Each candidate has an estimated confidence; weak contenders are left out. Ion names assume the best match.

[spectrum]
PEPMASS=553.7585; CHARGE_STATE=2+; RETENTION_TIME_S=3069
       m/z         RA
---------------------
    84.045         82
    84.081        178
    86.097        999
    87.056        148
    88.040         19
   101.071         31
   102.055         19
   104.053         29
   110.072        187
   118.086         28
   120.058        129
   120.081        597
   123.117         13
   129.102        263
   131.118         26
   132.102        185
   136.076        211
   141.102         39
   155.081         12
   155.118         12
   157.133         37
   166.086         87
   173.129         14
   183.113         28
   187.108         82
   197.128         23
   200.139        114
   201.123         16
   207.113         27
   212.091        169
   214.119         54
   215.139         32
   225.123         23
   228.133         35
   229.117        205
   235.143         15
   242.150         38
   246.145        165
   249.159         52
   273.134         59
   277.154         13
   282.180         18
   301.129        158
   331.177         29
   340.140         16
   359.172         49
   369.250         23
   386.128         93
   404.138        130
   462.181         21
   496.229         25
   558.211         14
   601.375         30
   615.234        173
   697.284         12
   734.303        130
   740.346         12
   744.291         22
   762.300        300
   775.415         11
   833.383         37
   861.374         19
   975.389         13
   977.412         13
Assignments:
m/z 132.10: y1 +I
m/z 246.15: y2 +N
m/z 301.13: b2 +HY
m/z 404.14: b3 +C
m/z 558.21: b5 +PG
m/z 615.23: b6 +G
m/z 762.30: b7 +F
m/z 861.37: b8 +V
m/z 228.13: y2-H2O
m/z 229.12: y2-NH3
m/z 386.13: b3-H2O
m/z 744.29: b7-H2O
m/z 273.13: a2
m/z 734.30: a7
m/z 155.08: int. PG
m/z 214.12: int. VN
m/z 359.17: int. PGGF
m/z 86.10: immonium L/I
m/z 87.06: immonium N
m/z 110.07: immonium H
m/z 120.08: immonium F
m/z 136.08: immonium Y
ID: HYCPGGFVNI
Confidence in the match: 99%
Could also be: nothing close
Molecular formula: C51H71N13O13S
Theoretical neutral mass: 1105.5015 Da
Cleavages seen: 7 of 9
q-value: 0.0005
Protein match: Rhomboid-related protein 4 (RHBDD1, Q8TEB9)
Protein's organism: Homo sapiens
Precursor neutral mass: 1105.502 Da

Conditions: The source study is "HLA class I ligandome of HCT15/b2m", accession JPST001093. Species of origin: Homo sapiens. Measurement was carried out with no protease digestion. The data come from Q Exactive.